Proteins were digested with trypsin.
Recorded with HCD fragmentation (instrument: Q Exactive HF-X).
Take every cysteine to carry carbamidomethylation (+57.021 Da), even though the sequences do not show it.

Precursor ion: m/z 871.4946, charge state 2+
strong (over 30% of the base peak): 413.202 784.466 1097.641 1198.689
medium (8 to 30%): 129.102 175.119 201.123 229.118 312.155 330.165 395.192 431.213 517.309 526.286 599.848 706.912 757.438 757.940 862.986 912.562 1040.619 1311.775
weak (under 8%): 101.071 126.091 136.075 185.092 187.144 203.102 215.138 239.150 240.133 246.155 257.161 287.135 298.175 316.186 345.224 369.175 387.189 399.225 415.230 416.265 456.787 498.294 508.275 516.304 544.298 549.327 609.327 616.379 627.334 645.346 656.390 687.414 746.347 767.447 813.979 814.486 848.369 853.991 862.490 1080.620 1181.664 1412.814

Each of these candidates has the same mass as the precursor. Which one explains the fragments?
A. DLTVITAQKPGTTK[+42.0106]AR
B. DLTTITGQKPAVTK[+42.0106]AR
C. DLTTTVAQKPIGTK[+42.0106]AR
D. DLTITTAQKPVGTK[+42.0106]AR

Answer: B
Matching the b and y ions to the spectrum gives 10 for A, 25 for B, 18 for C and 16 for D.

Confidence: 99%
Assignments:
101.071 → Imm-Q
126.091 → Imm-K(ac)-NH3
175.119 → y1
185.092 → TT-H2O internal
187.144 → LT-CO internal
201.123 → a2
203.102 → TT internal
215.138 → LT internal
229.118 → b2
246.155 → y2
257.161 → QK internal
287.135 → TGQ internal
298.175 → LTT-H2O internal
312.155 → b3-H2O
316.186 → LTT internal
330.165 → b3
413.202 → b4-H2O
415.230 → TGQK internal
416.265 → y3
431.213 → b4
456.787 → y8++
516.304 → a5
517.309 → y4
526.286 → b5-H2O
544.298 → b5
549.327 → y10++
599.848 → y11++
616.379 → y5
627.334 → b6-H2O
645.346 → b6
656.390 → y12++
687.414 → y6
706.912 → y13++
757.438 → y14++
757.940 → y14++ isotope
767.447 → y7-NH3
784.466 → y7
813.979 → y15++
814.486 → y15++ isotope
862.490 → parent-H2O++
862.986 → parent-NH3++
912.562 → y8
1040.619 → y9
1080.620 → y10-NH3
1097.641 → y10
1181.664 → y11-NH3
1198.689 → y11
1311.775 → y12
1412.814 → y13